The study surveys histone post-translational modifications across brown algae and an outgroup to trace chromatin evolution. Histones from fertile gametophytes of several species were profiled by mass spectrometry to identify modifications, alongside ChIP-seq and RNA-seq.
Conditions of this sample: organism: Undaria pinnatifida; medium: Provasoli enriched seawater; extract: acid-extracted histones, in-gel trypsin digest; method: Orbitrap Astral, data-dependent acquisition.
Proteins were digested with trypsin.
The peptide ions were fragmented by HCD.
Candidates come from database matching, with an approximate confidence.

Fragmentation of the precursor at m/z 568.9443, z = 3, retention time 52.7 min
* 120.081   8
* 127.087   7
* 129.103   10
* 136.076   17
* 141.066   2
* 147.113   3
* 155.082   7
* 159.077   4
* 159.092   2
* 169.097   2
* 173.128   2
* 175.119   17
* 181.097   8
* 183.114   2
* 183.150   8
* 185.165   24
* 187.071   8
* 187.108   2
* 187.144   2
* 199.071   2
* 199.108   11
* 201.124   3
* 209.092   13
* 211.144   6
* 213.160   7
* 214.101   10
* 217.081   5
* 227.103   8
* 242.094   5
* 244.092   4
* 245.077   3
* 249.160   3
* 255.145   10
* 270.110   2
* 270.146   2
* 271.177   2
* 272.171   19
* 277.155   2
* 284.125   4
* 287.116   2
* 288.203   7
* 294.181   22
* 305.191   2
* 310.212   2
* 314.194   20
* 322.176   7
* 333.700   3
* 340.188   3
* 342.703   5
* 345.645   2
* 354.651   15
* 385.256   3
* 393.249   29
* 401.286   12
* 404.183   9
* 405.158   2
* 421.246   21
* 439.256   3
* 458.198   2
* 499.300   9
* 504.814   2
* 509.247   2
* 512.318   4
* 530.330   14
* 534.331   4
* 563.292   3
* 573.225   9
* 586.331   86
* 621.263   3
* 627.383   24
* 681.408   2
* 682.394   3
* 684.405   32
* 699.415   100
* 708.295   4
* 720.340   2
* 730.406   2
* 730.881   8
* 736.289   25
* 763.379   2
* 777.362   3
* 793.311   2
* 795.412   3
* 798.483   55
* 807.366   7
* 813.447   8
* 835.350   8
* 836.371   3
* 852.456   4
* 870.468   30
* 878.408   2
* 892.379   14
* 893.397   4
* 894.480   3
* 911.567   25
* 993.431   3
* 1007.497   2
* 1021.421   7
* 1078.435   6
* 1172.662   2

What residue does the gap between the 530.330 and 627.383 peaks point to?
The gap amounts to 97.053; the matching residue is proline (P) at residue mass 97.053.

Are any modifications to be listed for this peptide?
Yes. To report: deamidation on N1.

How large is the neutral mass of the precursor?
The neutral mass is 1703.811 Da, from (m/z − 1.00728) × 3.

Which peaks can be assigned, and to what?
136.076 → immonium Y
175.119 → y1
217.081 → a2
244.092 → int(GEG)
245.077 → b2
271.177 → y2-NH3
284.125 → int(EGP)
287.116 → b5²⁺
288.203 → y2
305.191 → y5-H2O²⁺
314.194 → y5²⁺
322.176 → int(PEI-H2O)
333.700 → y6-H2O²⁺
340.188 → int(PEI)
342.703 → y6²⁺
401.286 → y3
458.198 → b4
512.318 → y4-H2O
530.330 → y4
573.225 → b5
627.383 → y5
684.405 → y6
708.295 → a6
730.881 → y13²⁺
736.289 → b6
807.366 → a7
813.447 → y7
835.350 → b7
852.456 → y8-H2O
870.468 → y8
892.379 → b8
993.431 → a9
1021.421 → b9
1078.435 → b10

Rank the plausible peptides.
1) N(deam)EGRDYVGEGPEILR, 99%

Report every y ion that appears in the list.
y1, y2, y3, y4, y5, y6, y7, y8 and y13.

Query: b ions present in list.
b2, b4, b5, b6, b7, b8, b9 and b10.

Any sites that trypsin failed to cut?
The number of missed sites is 1: after R4.